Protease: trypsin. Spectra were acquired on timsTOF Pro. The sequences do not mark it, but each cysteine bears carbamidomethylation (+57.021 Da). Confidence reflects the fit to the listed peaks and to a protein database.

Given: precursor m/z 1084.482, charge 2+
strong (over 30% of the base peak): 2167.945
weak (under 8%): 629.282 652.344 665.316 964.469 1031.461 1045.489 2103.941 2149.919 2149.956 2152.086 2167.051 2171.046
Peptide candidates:
1) FPFLFM[Oxidation]GTEYNSCTPQGR (prob. 60%)
Measured neutral mass: 2166.949 Da
Assigned peaks:
ion	m/z
prec	2167.945
b(5)	652.344